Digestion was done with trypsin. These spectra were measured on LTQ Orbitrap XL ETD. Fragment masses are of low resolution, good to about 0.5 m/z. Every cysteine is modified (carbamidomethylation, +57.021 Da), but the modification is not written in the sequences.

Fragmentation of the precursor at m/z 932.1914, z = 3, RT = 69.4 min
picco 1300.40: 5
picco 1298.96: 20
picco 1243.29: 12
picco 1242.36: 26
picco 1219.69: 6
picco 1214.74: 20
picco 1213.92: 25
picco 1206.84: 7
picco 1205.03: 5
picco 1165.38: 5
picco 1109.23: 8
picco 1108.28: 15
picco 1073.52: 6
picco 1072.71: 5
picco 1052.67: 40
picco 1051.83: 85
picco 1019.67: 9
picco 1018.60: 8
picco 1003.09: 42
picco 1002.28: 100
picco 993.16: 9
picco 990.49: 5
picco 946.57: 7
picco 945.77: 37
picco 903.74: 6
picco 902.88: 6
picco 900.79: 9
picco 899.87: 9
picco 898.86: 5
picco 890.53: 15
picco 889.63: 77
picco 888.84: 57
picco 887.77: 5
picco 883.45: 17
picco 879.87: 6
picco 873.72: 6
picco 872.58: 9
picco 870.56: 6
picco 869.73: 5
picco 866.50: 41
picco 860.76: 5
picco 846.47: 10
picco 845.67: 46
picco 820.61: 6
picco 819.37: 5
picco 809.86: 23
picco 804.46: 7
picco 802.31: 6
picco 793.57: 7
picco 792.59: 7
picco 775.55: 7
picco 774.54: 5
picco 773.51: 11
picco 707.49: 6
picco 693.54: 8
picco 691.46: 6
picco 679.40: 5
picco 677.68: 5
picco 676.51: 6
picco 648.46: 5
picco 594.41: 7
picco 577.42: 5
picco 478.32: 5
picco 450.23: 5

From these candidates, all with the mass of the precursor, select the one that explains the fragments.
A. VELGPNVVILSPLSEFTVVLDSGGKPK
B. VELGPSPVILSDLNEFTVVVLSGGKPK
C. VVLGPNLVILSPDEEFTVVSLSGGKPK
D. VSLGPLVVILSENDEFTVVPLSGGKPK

Answer: C
Matched b and y ions by option: 1 for A, 0 for B, 17 for C and 3 for D.

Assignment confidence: near certain, 99%
Fragment matches: 1002.28 y19++, 1051.83 y20++, 888.84 y17++, 845.67 y16++, 866.50 y25+++, 945.77 y18++, 1242.36 y24++, 1213.92 y23++, 809.86 y23+++, 1298.96 y25++, 1108.28 y21++, 773.51 y8, 872.58 y9, 993.16 y19-H2O++, 1018.60 b10, 693.54 b7, 792.59 b8, 775.55 b8-NH3, 1219.69 y12, 873.72 y9 13C, 1072.71 y11, 1165.38 y22++